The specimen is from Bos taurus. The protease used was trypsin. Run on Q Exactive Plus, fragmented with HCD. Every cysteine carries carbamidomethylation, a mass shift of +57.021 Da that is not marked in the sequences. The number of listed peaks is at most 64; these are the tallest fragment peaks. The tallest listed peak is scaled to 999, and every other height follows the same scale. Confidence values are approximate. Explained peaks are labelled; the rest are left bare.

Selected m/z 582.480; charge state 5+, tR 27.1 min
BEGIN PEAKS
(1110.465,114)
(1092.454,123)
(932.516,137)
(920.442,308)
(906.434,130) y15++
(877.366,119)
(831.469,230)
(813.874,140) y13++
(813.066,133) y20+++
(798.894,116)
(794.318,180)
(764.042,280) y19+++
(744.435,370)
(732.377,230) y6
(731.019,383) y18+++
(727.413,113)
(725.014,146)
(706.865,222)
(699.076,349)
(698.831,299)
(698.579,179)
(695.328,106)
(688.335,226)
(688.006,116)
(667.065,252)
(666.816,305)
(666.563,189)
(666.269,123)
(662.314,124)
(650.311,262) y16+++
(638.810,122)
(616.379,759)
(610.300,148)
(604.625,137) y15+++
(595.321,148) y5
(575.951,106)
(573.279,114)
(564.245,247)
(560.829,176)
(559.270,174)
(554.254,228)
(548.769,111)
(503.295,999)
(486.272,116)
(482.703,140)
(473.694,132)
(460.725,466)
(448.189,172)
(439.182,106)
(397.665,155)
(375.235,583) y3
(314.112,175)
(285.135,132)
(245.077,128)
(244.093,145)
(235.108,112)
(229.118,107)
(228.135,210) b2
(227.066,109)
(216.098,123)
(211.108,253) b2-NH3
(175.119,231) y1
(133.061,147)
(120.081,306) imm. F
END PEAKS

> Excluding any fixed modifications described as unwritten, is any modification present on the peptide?
No modification to report.

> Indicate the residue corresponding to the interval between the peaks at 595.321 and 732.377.
For a gap of 137.056, the match is histidine (H), with residue mass 137.059.

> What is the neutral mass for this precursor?
The calculation (m/z − 1.00728) × 5 returns 2907.364 Da.

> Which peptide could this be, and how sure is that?
1. VQEDFVEIHGKHNERQDDHGYISR	99%

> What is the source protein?
Alpha-crystallin A chain (CRYAA, P02470), residues 89 to 112.

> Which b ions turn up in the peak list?
b2.